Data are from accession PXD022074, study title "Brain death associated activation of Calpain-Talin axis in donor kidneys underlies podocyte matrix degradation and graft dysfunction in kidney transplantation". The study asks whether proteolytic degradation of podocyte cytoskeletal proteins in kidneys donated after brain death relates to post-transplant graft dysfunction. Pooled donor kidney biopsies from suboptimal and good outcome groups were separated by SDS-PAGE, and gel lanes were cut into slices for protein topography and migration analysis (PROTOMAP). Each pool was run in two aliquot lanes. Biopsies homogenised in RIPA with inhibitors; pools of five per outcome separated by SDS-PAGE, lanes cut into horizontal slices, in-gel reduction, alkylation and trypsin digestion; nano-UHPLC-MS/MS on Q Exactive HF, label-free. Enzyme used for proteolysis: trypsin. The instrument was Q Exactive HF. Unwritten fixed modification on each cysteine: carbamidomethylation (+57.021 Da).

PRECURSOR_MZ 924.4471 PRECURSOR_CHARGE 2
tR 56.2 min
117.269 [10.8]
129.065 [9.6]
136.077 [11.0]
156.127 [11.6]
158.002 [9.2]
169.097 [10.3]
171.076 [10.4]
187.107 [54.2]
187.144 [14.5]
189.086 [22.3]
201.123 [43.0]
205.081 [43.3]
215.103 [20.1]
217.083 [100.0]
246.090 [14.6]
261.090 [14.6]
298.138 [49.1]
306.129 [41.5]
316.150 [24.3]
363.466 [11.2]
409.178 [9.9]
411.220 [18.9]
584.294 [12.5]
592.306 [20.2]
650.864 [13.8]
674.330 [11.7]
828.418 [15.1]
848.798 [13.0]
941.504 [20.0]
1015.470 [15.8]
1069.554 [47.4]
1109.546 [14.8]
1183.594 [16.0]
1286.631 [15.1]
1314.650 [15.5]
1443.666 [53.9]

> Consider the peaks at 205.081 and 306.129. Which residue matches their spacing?
The observed gap, 101.048, agrees with the residue mass of threonine (T), 101.048.

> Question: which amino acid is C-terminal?
A, alanine.

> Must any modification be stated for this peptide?
No, there is none to report.

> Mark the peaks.
187.11: a2 | 189.09: internal TD-CO | 201.12: internal VT | 205.08: y2 | 215.10: b2 | 217.08: internal TD | 246.09: internal NM | 261.09: internal ME | 298.14: b3-H2O | 306.13: y3 | 316.15: b3 | 411.22: b4-H2O | 592.31: b10++ | 828.42: b7 | 941.50: b8 | 1069.55: b9 | 1183.59: b10 | 1314.65: b11 | 1443.67: b12

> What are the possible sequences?
DVTLENRLQNMEVTDA [99%]

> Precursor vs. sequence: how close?
The error is +3.5 ppm, given a calculated m/z of 924.4438.